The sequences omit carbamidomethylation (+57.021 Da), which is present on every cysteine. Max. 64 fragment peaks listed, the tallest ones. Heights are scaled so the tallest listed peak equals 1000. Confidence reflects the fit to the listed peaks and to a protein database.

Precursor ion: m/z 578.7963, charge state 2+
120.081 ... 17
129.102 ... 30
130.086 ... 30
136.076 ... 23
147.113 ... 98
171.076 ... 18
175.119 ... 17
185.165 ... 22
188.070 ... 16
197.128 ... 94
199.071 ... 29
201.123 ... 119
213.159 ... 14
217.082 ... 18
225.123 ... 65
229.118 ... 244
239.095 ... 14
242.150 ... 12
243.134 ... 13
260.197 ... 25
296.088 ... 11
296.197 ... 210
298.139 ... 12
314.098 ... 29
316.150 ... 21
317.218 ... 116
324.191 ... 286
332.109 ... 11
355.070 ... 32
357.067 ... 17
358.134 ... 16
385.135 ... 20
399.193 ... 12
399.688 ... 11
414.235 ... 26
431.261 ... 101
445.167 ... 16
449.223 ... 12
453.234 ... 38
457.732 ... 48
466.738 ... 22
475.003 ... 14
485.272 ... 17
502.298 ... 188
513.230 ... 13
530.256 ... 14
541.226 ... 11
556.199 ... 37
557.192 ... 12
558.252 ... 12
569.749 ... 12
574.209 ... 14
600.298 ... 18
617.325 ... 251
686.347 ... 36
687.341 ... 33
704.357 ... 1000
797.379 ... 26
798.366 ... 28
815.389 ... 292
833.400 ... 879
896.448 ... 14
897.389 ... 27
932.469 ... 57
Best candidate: [Gln->pyro-Glu]-QLVESDANGLK
Confidence: near certain
PTMs: cyclisation to pyroglutamate on the N-terminus; Chemical formula: C49H81N13O19; Precursor error: +0.8 ppm; Protein: Keratin, type I cytoskeletal 39 (KRT39, Q6A163); Position in protein: 193-203; Protein's organism: Homo sapiens; Residues the ladder does not order: Q1-L2
Fragment annotation: 704.357 y7, 833.400 y8, 815.389 y8-18, 324.191 b3, 617.325 y6, 229.118 internal VE, 296.197 a3, 502.298 y5, 201.123 internal VE-28, 317.218 y3, 431.261 y4, 147.113 y1, 197.128 a2, 225.123 b2, 932.469 y9, 457.732 y9-18^2, 453.234 b4, 686.347 y7-18, 129.102 y1-18, 130.086 y1-17, 199.071 internal ES-18, 314.098 internal ESD-18, 897.389 b9, 414.235 y4-17, 260.197 y2, 466.738 y9^2, 185.165 internal LV-28, 316.150 internal VES, 600.298 y6-17, 217.082 internal ES, 485.272 y5-17, 358.134 internal DANG, 213.159 internal LV, 298.139 internal VES-18, 332.109 internal ESD

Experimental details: Sample source (organism): Homo sapiens. The sample: material: laser-microdissected glomeruli from FFPE kidney allograft biopsy. Enzyme used for proteolysis: trypsin. The mass spectrometer was Orbitrap Fusion Lumos.